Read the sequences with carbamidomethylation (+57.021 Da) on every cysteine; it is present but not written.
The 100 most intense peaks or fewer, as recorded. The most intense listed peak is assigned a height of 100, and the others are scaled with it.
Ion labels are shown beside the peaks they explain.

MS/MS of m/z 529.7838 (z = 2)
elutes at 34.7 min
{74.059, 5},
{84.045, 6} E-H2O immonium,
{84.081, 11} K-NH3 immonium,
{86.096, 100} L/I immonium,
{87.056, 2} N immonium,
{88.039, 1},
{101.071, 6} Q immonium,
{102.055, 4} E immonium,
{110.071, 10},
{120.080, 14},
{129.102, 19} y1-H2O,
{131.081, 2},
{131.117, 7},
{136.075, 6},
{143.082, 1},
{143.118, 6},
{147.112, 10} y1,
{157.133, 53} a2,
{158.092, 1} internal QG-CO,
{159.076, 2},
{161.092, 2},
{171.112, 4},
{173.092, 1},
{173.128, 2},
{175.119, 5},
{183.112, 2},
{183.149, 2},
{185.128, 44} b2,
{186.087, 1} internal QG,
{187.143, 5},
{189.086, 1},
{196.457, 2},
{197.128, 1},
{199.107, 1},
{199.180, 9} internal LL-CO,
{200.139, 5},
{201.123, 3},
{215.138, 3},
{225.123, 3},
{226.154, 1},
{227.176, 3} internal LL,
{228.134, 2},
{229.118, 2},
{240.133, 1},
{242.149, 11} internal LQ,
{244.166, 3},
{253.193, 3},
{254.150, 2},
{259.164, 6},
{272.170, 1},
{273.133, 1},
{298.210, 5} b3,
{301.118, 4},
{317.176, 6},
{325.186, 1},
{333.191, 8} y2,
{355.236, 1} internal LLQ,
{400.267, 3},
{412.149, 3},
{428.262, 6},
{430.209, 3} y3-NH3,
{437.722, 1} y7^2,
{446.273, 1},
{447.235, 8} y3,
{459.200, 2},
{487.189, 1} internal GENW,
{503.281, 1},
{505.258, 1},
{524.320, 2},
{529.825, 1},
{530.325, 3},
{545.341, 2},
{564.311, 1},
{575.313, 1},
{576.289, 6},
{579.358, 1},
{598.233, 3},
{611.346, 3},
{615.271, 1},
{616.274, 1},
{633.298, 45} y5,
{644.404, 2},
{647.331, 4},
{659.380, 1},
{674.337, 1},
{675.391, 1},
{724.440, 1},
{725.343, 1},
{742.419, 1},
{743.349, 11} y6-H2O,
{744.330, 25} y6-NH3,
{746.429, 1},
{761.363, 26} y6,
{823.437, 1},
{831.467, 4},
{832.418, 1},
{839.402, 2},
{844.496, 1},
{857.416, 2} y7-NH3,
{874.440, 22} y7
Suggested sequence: ALLQGENWK
Confidence in the match: almost certain, 99%
Alternative assignments: none
Modifications: none | Molecular formula: C48H75N13O14 | Calculated monoisotopic mass: 1057.5556 Da | Mass error: -2.5 ppm | Backbone bonds with an ion: 6 of 8 | From protein: Glycerophosphodiester phosphodiesterase GDE1 (SMACR_02434, A0A8S8ZNP5) | Position in protein: 439-447 | Protein's organism: Sordaria macrospora | Measured neutral mass: 1057.553 Da | Stretches of unproven order: A1-L2, G5-E6

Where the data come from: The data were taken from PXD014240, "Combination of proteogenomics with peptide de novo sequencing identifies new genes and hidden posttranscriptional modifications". Species of origin: Sordaria macrospora. The sample: strain: R19027 (wild type); genotype: wild type; genome: PRJNA391581; material: mycelium; time: 7 days; medium: BMM liquid medium; method: trypsin digestion, pH 8. Enzyme: trypsin.